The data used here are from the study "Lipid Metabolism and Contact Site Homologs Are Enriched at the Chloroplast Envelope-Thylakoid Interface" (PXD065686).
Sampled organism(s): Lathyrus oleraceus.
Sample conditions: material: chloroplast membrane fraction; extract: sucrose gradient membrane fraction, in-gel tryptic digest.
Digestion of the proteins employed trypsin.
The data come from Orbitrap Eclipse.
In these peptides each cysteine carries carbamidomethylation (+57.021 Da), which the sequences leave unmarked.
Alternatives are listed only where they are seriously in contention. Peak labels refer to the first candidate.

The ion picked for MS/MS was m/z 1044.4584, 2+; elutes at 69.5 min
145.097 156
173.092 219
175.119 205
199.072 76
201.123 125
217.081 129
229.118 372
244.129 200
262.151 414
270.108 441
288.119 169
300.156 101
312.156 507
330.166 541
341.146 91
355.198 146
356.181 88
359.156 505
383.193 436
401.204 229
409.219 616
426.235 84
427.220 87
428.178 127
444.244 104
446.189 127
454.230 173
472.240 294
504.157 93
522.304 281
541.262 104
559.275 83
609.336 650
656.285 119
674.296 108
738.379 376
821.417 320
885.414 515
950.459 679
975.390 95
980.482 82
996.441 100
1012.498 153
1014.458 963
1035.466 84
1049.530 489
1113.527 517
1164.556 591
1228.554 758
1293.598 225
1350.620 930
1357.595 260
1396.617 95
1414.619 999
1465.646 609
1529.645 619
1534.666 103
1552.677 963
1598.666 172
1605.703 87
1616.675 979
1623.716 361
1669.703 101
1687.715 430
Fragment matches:
mz,ion
145.097,TA-CO internal
173.092,TA internal
175.119,y1
199.072,DT-H2O internal
201.123,a2
217.081,DT internal
229.118,b2
244.129,TAA internal
262.151,y2
270.108,DTA-H2O internal
288.119,DTA internal
312.156,b3-H2O
330.166,b3
359.156,DTAA internal
383.193,b4-H2O
401.204,b4
409.219,y3
444.244,a5
454.230,b5-H2O
472.240,b5
522.304,y4
541.262,b6-H2O
559.275,b6
609.336,y5
656.285,b7-H2O
674.296,b7
738.379,y6
821.417,y7-CH4SO
885.414,y7
950.459,y8-CH4SO
975.390,b10
996.441,y8-H2O
1014.458,y8
1049.530,y9-CH4SO
1113.527,y9
1164.556,y10-CH4SO
1228.554,y10
1293.598,y11-CH4SO
1350.620,y12-CH4SO
1357.595,y11
1396.617,y12-H2O
1414.619,y12
1465.646,y13-CH4SO
1529.645,y13
1552.677,y14-CH4SO
1598.666,y14-H2O
1616.675,y14
1623.716,y15-CH4SO
1669.703,y15-H2O
1687.715,y15
Peptide matches:
* LDTAASDGEDVEM[+15.9949]ESLFSR	0.99
Chemical formula: C85H134N22O37S | Observed mass: 2086.902 Da